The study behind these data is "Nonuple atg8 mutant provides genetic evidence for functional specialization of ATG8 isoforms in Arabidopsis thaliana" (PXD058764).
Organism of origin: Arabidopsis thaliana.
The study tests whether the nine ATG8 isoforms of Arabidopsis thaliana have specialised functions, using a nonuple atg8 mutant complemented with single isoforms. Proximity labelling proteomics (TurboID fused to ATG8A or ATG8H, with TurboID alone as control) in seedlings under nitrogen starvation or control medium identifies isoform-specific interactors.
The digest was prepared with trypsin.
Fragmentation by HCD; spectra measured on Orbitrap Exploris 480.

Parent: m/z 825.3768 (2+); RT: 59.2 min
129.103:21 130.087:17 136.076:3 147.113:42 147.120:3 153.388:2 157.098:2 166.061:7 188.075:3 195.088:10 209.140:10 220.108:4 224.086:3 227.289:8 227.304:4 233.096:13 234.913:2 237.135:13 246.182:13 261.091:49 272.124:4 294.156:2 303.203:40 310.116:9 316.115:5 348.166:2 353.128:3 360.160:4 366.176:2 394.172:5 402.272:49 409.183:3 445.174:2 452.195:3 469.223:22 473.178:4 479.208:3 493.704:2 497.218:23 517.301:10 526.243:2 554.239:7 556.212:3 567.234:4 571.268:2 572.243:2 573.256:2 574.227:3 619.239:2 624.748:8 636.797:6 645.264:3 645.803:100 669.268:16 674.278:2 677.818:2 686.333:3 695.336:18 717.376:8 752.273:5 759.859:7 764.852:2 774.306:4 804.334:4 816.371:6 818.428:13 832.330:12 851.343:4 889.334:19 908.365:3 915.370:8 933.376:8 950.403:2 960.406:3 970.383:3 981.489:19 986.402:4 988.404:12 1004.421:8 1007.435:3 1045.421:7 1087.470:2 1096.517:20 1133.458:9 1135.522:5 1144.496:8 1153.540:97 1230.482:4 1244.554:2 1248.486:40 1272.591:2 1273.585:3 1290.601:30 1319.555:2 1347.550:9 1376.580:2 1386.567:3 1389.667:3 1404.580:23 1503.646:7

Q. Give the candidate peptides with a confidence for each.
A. MEVHGDYTAEDVGVK (99%)

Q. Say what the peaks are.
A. 129.103 y1-18, 130.087 y1-17, 136.076 immonium Y, 147.113 y1, 157.098 internal-VG, 195.088 internal-HG, 209.140 internal-VH-28, 233.096 a2, 237.135 internal-VH, 246.182 y2, 261.091 b2, 272.124 internal-DVG, 294.156 internal-VHG, 303.203 y3, 310.116 internal-HGD, 316.115 internal-AED, 348.166 internal-EVH-18, 360.160 b3, 366.176 internal-EVH, 402.272 y4, 409.183 internal-VHGD, 469.223 a4, 473.178 internal-HGDY, 479.208 b4-18, 493.704 b9-18(2+), 497.218 b4, 517.301 y5, 526.243 a5, 554.239 b5, 567.234 b10(2+), 624.748 b11(2+), 636.797 y12-18(2+), 645.803 y12(2+), 669.268 b6, 674.278 b12(2+), 686.333 y13-18(2+), 695.336 y13(2+), 717.376 y7, 759.859 y14(2+), 804.334 a7, 816.371 prec-18(2+), 818.428 y8, 832.330 b7, 915.370 b8-18, 933.376 b8, 981.489 y9, 986.402 b9-18, 1004.421 b9, 1096.517 y10, 1133.458 b10, 1135.522 y11-18, 1153.540 y11, 1230.482 b11-18, 1248.486 b11, 1272.591 y12-18, 1273.585 y12-18 isotope, 1290.601 y12, 1319.555 a12, 1347.550 b12, 1376.580 a13, 1386.567 b13-18, 1389.667 y13, 1404.580 b13, 1503.646 b14

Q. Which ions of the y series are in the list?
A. y1, y2, y3, y4, y5, y7, y8, y9, y10, y11, y12, y13 and y14.

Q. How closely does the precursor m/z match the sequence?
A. The error is -0.8 ppm, given a calculated m/z of 825.3774.